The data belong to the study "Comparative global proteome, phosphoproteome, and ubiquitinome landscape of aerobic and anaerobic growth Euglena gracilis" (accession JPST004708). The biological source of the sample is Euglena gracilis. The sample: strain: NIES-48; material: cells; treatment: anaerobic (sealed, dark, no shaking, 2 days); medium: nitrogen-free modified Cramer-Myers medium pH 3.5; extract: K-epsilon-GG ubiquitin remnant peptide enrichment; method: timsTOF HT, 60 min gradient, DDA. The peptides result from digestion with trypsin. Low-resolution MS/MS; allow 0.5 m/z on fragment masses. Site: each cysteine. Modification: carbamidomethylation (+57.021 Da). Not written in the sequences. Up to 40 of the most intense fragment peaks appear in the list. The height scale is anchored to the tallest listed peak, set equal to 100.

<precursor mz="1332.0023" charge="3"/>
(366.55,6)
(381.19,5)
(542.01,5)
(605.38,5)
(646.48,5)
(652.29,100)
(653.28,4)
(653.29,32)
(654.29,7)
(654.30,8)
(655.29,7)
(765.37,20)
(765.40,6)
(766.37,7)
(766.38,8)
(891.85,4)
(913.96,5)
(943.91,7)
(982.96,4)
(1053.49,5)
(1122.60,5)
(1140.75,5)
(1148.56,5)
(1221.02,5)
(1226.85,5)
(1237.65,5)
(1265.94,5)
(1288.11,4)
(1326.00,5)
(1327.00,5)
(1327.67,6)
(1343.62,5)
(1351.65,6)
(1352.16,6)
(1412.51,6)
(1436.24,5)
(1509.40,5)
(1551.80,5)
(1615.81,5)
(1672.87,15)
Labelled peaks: {"y(5)": 652.29, "y(6)": 765.37, "y(9)": 1122.60, "y(16)++": 913.96, "y(31)++": 1551.80, "b(22)++": 982.96, "b(31)++": 1436.24, "b(25)-H2O++": 1148.56, "y(5) isotope": 653.28}
Ranked matches: {"EM[Oxidation]QSEAGAAGALHGALAAGAIATTFTASQGLLLMIPNMYK with an M+1 precursor": "toss-up"}